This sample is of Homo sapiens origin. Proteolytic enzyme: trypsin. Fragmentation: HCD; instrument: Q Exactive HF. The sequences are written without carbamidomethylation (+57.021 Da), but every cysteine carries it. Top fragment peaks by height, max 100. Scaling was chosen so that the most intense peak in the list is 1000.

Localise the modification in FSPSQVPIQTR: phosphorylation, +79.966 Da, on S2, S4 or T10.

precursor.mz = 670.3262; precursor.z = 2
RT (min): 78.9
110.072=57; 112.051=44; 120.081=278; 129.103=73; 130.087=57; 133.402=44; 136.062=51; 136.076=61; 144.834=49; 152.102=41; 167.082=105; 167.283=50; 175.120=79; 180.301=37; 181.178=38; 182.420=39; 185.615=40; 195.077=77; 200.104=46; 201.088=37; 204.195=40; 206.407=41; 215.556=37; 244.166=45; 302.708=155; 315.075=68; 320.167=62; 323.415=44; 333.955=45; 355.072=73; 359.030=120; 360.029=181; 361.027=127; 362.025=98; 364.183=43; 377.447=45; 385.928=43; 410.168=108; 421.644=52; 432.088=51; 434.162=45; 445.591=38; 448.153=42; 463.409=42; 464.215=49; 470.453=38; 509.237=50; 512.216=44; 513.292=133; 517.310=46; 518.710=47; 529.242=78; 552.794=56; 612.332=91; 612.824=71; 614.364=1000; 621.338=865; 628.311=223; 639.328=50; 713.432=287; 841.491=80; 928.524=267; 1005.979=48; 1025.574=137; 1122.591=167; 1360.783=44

Take y9 2+ at 513.292, y8 at 928.524 and y9 at 1025.574: this evidence fits S2 and not S4. It is S2, and not T10, that fits y5 at 614.364, y6 at 713.432 and y8 at 928.524. The site turns out to be S2: FS[+79.9663]PSQVPIQTR.

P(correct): 99%
Peak identities:
F immonium	120.081
y1	175.120
b2	315.075
y9 2+	513.292
y4	517.310
b5-H3PO4	529.242
y5	614.364
precursor-H3PO4 2+	621.338
b6-H3PO4	628.311
y6	713.432
y7	841.491
y8	928.524
y9	1025.574